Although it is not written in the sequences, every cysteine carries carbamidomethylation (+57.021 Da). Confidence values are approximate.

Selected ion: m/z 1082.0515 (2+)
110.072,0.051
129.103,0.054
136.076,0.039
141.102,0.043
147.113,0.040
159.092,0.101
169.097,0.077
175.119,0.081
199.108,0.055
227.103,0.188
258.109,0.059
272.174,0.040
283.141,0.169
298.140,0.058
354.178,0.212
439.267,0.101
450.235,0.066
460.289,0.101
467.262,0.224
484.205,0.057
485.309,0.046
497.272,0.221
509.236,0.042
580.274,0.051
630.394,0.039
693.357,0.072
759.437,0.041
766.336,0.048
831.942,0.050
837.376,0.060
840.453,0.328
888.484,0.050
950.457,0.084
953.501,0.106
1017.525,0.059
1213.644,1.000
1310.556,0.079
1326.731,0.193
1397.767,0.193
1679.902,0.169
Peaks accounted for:
ion	m/z
y1	175.119
y4	460.289
y6	630.394
y7	759.437
y8	888.484
y9	1017.525
y11	1213.644
y12	1326.731
y13	1397.767
y16	1679.902
y16 2+	840.453
y18 2+	953.501
b3	258.109
b5	484.205
b8	766.336
b9	837.376
b10	950.457
y16-NH3 2+	831.942
internal-AP-CO	141.102
internal-AP	169.097
internal-PE-CO	199.108
internal-PE	227.103
internal-PGQ	283.141
internal-APE	298.140
internal-PGQA	354.178
internal-PGQAL	467.262
internal-PEPGQ	509.236
internal-PEPGQA	580.274
Best candidate: ADAPEPGQALPVEEEAVTLAR
Reliability: 99%
Lower-ranked matches: none
PTMs: none
Formula: C93H151N25O34
Error: +1.3 ppm
Explained intensity: 81%
Protein: 182 kDa tankyrase-1-binding protein (TNKS1BP1, Q9C0C2)
Location: 635-655
Precursor neutral mass: 2162.088 Da

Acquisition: The sample comes from Homo sapiens. Sample details: material: bladder tissue; method: LC-MS/MS, Q Exactive HF. Fragmented by HCD.